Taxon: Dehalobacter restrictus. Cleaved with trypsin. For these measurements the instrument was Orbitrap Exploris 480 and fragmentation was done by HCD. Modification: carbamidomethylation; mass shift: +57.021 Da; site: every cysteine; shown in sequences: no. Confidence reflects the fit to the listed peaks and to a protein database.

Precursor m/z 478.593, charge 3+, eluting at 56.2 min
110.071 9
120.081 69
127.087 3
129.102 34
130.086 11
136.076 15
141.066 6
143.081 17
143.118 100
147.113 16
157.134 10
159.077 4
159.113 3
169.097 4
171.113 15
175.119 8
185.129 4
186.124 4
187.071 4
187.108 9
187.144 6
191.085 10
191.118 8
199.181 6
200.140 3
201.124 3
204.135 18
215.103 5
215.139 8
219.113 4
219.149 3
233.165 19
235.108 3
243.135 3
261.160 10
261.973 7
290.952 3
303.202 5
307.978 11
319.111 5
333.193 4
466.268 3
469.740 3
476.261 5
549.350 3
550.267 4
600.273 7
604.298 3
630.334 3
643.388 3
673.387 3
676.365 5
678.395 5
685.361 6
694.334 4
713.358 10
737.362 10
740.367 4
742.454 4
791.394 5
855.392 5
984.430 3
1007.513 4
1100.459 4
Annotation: y1 +R 175.12 | y4 +FVK 549.35 | y5 +E 678.40 | y8 +DDV 1007.51 | b2 +AL 185.13 | b11++ 630.33 | a2 157.13 | Imm-F 120.08
Likeliest peptide: ALIEDDVEFVKR
Estimated confidence: 0.90
PTMs: none | Molecular formula: C64H104N16O21 | Explained intensity: 18% | Backbone bonds with an ion: 5 of 11 | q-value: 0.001 | Precursor neutral mass: 1432.757 Da | Order not shown by the fragments: A1-L2, I3-E4, D5-V7, F9-K11